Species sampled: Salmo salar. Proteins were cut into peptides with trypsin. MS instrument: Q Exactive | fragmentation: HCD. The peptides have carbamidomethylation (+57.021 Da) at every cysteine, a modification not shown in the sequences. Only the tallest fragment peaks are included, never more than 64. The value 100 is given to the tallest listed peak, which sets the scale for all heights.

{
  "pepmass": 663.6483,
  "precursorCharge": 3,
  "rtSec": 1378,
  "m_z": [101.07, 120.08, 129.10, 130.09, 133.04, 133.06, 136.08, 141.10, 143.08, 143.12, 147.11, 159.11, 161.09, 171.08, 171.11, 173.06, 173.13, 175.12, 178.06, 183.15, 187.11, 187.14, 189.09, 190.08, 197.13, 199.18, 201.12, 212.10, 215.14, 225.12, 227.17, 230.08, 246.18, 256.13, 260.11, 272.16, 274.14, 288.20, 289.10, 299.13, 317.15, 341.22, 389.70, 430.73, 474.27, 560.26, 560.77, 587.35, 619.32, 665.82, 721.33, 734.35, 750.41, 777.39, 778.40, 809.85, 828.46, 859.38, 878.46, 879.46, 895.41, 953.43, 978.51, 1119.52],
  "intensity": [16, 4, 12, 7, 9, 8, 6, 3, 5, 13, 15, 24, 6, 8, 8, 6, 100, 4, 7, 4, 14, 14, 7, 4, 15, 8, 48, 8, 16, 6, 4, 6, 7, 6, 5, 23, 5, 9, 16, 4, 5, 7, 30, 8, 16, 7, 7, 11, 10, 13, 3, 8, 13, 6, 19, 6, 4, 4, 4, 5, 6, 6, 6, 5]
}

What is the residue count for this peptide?
Number of residues: 18.

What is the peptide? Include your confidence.
SLAVCQPNPCKN(deam)GGVCVK
Confidence in the match: 99%

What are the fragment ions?
147.11 -> y1 +K; 246.18 -> y2 +V; 619.32 -> y6; 734.35 -> y7 +N(deam); 1119.52 -> y10 +PCK; 560.26 -> y10(2+); 665.82 -> y12(2+) +PN; 809.85 -> y14(2+) +CQ; 859.38 -> y15(2+) +V; 201.12 -> b2 +SL; 272.16 -> b3 +A; 129.10 -> y1-H2O; 130.09 -> y1-NH3; 721.33 -> y13-NH3(2+); 173.13 -> a2; 230.08 -> internal N(deam)GG; 101.07 -> imm. Q; 133.04 -> imm. C(cam)

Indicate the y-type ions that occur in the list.
y1, y2, y6, y7, y10, y12, y14 and y15.

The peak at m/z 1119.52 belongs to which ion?
The annotation at m/z 1119.52 is y10, which stands for the last 10 residues (PCKNGGVCVK), charge 1+.